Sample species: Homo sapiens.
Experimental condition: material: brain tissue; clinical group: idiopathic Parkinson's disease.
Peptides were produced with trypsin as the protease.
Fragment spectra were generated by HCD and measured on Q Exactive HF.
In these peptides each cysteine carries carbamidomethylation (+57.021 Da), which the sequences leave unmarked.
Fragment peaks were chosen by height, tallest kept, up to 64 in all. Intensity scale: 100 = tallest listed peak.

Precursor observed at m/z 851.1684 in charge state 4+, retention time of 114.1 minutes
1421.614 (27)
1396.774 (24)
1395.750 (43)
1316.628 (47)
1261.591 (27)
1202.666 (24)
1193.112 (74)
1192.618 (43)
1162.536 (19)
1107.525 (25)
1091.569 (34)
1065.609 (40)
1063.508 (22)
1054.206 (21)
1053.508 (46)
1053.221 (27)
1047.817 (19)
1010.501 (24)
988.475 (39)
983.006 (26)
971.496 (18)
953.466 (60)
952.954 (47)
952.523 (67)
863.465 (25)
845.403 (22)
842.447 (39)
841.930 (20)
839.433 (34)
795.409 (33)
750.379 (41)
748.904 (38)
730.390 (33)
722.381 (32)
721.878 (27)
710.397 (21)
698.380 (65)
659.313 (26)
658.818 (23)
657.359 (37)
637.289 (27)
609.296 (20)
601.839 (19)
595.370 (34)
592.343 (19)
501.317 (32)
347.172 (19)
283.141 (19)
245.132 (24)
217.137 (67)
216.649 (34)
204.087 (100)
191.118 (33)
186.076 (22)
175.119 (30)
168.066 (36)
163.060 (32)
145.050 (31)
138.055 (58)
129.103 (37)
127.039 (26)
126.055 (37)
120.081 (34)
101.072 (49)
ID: MLQALEREPMNLASQMNKPGMQESADKPTR [high, 90%]
PTMs: none | Elemental formula: C140H237N43O47S4 | Theoretical neutral mass: 3400.6360 Da | Error: +2.5 ppm | Bonds covered: 11 of 29 | Source protein: Protein SCAI (SCAI, Q8N9R8)
Labelled peaks:
1421.614 (27) none
1396.774 (24) none
1395.750 (43) none
1316.628 (47) y12
1261.591 (27) none
1202.666 (24) none
1193.112 (74) none
1192.618 (43) none
1162.536 (19) y10
1107.525 (25) none
1091.569 (34) none
1065.609 (40) none
1063.508 (22) none
1054.206 (21) none
1053.508 (46) none
1053.221 (27) none
1047.817 (19) none
1010.501 (24) b27³⁺
988.475 (39) y18²⁺
983.006 (26) none
971.496 (18) b8
953.466 (60) none
952.954 (47) y17²⁺
952.523 (67) none
863.465 (25) none
845.403 (22) y15²⁺
842.447 (39) b7
841.930 (20) none
839.433 (34) none
795.409 (33) none
750.379 (41) none
748.904 (38) none
730.390 (33) none
722.381 (32) none
721.878 (27) none
710.397 (21) none
698.380 (65) none
659.313 (26) y18³⁺
658.818 (23) y12²⁺
657.359 (37) none
637.289 (27) none
609.296 (20) none
601.839 (19) none
595.370 (34) none
592.343 (19) none
501.317 (32) y4
347.172 (19) none
283.141 (19) none
245.132 (24) b2
217.137 (67) a2
216.649 (34) none
204.087 (100) none
191.118 (33) none
186.076 (22) none
175.119 (30) y1
168.066 (36) none
163.060 (32) none
145.050 (31) none
138.055 (58) none
129.103 (37) none
127.039 (26) none
126.055 (37) none
120.081 (34) none
101.072 (49) imm. Q